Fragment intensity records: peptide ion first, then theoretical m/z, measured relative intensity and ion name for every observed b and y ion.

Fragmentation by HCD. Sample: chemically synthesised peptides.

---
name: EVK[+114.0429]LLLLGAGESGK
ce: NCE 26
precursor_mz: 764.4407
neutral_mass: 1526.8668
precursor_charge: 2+
mz: [147.113,204.134,229.118,291.166,471.256,477.230,548.267,554.840,584.340,605.289,650.385,697.424,718.373,810.508,831.457,923.592,944.541,1057.625,1108.672,1299.763]
intensity: [0.080,0.040,0.080,0.090,0.340,0.210,0.140,0.050,0.120,1.000,0.730,0.150,0.660,0.150,0.770,0.200,0.840,0.680,0.920,0.090]
assignment: ["y1+","y2+","b2+","y3+","b3+","y5+","y6+","b10++","b4+","y7+","y12++","b5+","y8+","b6+","y9+","b7+","y10+","y11+","b10+","y12+"]

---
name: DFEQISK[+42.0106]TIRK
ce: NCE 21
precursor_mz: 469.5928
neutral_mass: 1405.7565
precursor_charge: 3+
mz: [147.113,263.103,387.745,392.145,444.287,508.317,520.204,572.838,646.372]
intensity: [0.020,0.150,0.060,0.030,0.110,0.250,0.010,1.000,0.020]
assignment: ["y1+","b2+","y6++","b3+","y7++","y8++","b4+","y9++","y10++"]

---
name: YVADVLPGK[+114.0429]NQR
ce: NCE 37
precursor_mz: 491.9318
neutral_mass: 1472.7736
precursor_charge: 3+
mz: [175.119,263.139,303.178,334.176,407.220,417.220,449.203,463.762,548.271,659.358,716.380,813.433,815.430,926.517,1025.585]
intensity: [0.050,0.110,0.020,0.010,0.390,0.070,0.080,0.020,0.010,0.060,0.220,1.000,0.040,0.080,0.010]
assignment: ["y1+","b2+","y2+","b3+","y6++","y3+","b4+","y7++","b5+","y4+","y5+","y6+","b8+","y7+","y8+"]

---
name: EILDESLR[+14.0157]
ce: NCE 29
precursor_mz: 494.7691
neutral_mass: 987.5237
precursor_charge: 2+
mz: [189.135,243.134,302.219,373.706,389.251,518.293,633.320,746.404]
intensity: [0.190,0.220,0.070,0.090,0.280,0.460,0.940,1.000]
assignment: ["y1+","b2+","y2+","y6++","y3+","y4+","y5+","y6+"]

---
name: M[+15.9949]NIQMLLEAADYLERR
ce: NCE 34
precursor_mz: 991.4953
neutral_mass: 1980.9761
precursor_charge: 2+
mz: [175.119,262.086,331.220,375.170,497.259,503.228,561.781,573.347,634.269,674.865,736.410,740.385,747.353,804.414,851.437,860.437,860.956,917.978,922.474,993.511,1122.554,1235.638,1348.722,1479.762,1607.821]
intensity: [0.593,0.458,0.390,0.491,0.085,0.136,0.051,0.068,0.102,0.051,1.000,0.051,0.068,0.153,0.068,0.068,0.169,0.254,0.085,0.220,0.153,0.153,0.085,0.102,0.068]
assignment: ["y1+","b2+","y2+","b3+","y8++","b4+","y9++","y4+","b5+","y11++","y5+","y12++","b6+","y13++","y6+","b7+","y14++","y15++","y7+","y8+","y9+","y10+","y11+","y12+","y13+"]

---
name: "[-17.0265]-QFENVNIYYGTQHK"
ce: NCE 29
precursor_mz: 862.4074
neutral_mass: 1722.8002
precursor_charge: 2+
mz: [147.113,259.108,284.172,388.150,412.230,448.717,502.193,513.278,562.280,570.299,601.262,611.814,668.836,715.305,733.363,828.389,896.426,1009.510,1123.553,1222.621,1336.664]
intensity: [0.060,0.320,0.260,0.370,0.070,0.010,0.650,0.100,0.050,0.460,1.000,0.050,0.040,0.120,0.510,0.320,0.840,0.250,0.640,0.090,0.020]
assignment: ["y1+","b2+","y2+","b3+","y3+","y7++","b4+","y4+","y9++","y5+","b5+","y10++","y11++","b6+","y6+","b7+","y7+","y8+","y9+","y10+","y11+"]

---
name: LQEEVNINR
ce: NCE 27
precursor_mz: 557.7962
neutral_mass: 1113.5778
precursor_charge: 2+
mz: [175.119,242.150,289.162,371.193,402.246,500.235,501.254,516.289,599.304,615.357,744.400,873.442,940.473,1001.501]
intensity: [0.170,0.310,0.070,0.050,0.050,0.030,0.090,0.170,0.020,0.150,0.220,1.000,0.050,0.030]
assignment: ["y1+","b2+","y2+","b3+","y3+","b4+","y8++","y4+","b5+","y5+","y6+","y7+","b8+","y8+"]

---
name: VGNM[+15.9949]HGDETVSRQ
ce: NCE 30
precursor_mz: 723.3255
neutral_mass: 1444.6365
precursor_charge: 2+
mz: [147.076,271.140,390.210,418.175,489.278,514.741,555.234,588.259,590.326,645.281,650.291,673.791,719.368,727.283,834.395,891.417,1028.476,1056.442]
intensity: [0.130,0.210,0.310,0.170,0.090,0.400,0.220,0.250,0.170,0.300,0.300,0.530,0.280,0.120,0.200,1.000,0.600,0.060]
assignment: ["y1+","b3+","y3+","b4+","y4+","y9++","b5+","y10++","y5+","y11++","b12++","y12++","y6+","b7+","y7+","y8+","y9+","b10+"]

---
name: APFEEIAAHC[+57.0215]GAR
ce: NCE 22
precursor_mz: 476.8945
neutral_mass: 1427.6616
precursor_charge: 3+
mz: [169.097,300.637,303.178,316.166,336.156,371.674,428.216,445.208,463.208,483.738,492.738,557.259,600.267,630.793,671.304,679.320,742.341]
intensity: [0.177,0.059,0.020,0.039,0.020,0.059,0.078,0.020,0.078,0.078,0.177,0.294,0.039,1.000,0.039,0.157,0.039]
assignment: ["b2+","y5++","y3+","b3+","y6++","y7++","y8++","b4+","y4+","b9++","y9++","y10++","y5+","y11++","y6+","y12++","y7+"]

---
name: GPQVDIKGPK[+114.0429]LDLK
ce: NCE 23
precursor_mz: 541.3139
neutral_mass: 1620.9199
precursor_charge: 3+
mz: [147.113,155.081,260.197,283.140,382.208,414.253,442.764,497.235,506.811,563.353,610.320,620.867,670.401,681.872,734.430,738.414,884.520]
intensity: [0.050,0.120,0.490,0.180,0.130,0.020,0.100,0.150,0.090,0.510,0.050,0.680,1.000,0.590,0.680,0.050,0.080]
assignment: ["y1+","b2+","y2+","b3+","b4+","y6++","y7++","b5+","y8++","y9++","b6+","y10++","y11++","b12++","y12++","b7+","y7+"]

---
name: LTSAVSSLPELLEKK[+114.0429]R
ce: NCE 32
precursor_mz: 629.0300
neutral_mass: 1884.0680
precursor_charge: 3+
mz: [175.119,215.139,302.171,373.208,394.243,450.785,472.277,515.306,545.352,563.833,620.375,663.891,674.394,707.407,756.941,787.478,792.459,835.975,886.499,900.562,1029.605,1126.658,1239.742,1326.774,1413.806]
intensity: [0.060,0.190,0.020,0.040,0.010,0.030,0.010,0.010,0.050,0.740,0.130,0.120,0.120,0.440,0.220,0.150,0.070,0.220,0.070,0.110,0.080,1.000,0.050,0.050,0.070]
assignment: ["y1+","b2+","b3+","b4+","y5++","y6++","b5+","y7++","y3+","y8++","y9++","y10++","y4+","y11++","y12++","y5+","y13++","y14++","y15++","y6+","y7+","y8+","y9+","y10+","y11+"]

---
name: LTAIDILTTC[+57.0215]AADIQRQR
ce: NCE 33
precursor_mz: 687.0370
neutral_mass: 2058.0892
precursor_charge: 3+
mz: [175.119,215.139,286.176,350.714,399.260,514.287,559.280,609.804,627.371,660.328,700.421,716.870,773.412,830.925,841.503,878.967,887.467,922.986,973.510]
intensity: [0.060,0.130,0.060,0.070,0.020,0.040,0.040,0.080,0.010,0.310,0.140,0.470,0.430,1.000,0.010,0.010,0.470,0.700,0.270]
assignment: ["y1+","b2+","b3+","y5++","b4+","b5+","y9++","y10++","b6+","y11++","y5+","y12++","y13++","y14++","b8+","b16++","y15++","y16++","y17++"]